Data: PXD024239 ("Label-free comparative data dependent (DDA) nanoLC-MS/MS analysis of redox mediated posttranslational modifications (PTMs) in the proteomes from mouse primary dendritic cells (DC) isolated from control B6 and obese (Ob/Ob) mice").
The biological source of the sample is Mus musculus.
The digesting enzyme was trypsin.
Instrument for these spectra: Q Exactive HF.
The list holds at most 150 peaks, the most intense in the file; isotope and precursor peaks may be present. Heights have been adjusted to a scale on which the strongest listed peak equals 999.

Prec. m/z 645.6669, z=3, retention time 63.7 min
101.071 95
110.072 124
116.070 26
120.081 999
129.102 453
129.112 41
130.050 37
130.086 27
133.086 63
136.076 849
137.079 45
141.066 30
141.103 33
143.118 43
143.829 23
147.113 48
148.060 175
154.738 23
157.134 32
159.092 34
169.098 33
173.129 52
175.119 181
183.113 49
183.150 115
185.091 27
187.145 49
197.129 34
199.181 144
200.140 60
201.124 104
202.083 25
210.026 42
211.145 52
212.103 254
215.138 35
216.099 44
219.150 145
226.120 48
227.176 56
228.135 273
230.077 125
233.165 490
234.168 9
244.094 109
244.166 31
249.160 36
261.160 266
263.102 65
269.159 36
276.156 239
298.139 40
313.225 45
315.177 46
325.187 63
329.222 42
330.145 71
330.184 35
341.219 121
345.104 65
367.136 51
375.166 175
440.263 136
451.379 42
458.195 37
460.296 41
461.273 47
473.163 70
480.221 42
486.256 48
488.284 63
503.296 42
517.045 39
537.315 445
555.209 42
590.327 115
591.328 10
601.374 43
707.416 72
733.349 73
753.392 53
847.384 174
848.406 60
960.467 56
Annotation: F immonium 120.08, Y immonium 136.08, a2 233.17, int(IGG) 228.14, b2 261.16, y2 276.16, int(PNY) 375.17, y1 148.06, y7 847.38, int(IGGL) 341.22, Q immonium 101.07, y6 733.35, int(NDDQ) 473.16, int(NDD) 345.10, b5 488.28, int(LPN) 325.19, y8 960.47, y4-NH3 486.26, Y immonium M+1 137.08, b6 601.37, a5 460.30, y1-H2O 130.05, a2 M+1 234.17
Interpretation: LFIGGLPNYLNDDQVKE (99%)
Monoisotopic mass: 1933.9785 Da; Precursor error: +0.2 ppm; Bonds covered: 8 of 16; Source protein: Splicing factor U2AF 65 kDa subunit (U2af2, P26369); Organism: Mus musculus